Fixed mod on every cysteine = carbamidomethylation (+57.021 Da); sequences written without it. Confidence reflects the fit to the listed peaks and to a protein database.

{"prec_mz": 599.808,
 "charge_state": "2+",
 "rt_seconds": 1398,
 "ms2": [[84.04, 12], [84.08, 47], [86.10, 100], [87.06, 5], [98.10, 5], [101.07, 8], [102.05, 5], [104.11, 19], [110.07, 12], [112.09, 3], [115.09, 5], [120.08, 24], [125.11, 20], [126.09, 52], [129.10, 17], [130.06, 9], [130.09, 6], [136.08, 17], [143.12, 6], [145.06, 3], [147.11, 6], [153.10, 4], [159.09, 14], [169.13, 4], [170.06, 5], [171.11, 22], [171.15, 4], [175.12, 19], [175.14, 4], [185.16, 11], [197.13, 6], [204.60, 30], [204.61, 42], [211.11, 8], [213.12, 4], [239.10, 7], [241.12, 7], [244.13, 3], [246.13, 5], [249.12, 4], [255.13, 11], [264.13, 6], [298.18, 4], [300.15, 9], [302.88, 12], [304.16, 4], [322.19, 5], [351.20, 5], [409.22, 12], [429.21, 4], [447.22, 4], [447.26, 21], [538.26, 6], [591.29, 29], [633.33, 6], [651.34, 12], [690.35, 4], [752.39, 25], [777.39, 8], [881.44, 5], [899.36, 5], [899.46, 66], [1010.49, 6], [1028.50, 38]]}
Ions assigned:
immonium E-H2O	84.04
immonium L/I	86.10
immonium E	102.05
immonium R-NH3	112.09
immonium F	120.08
immonium K(ac)-NH3	126.09
a1	143.12
y1	175.12
internal FT	249.12
b2	300.15
y3	409.22
b3-H2O	429.21
b3	447.22
y4	538.26
precursor-NH3^2	591.29
y5-H2O	633.33
y5	651.34
y6	752.39
y7-H2O	881.44
y7	899.46
y8-H2O	1010.49
y8	1028.50
Rank 1: K(ac)EFTLEFSR - 60% or (ac)-KEFTLEFSR - 40%
Too few site-determining ions to place the modification firmly.
Neutral mass: 1197.601 Da

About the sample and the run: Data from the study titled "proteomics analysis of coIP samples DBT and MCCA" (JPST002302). Sample species: Mus musculus. Experimental condition: genotype: wild type; treatment: anti-DBT antibody pull-down. Protein digestion was performed with trypsin. Fragmentation was carried out by HCD, with Q Exactive as the instrument.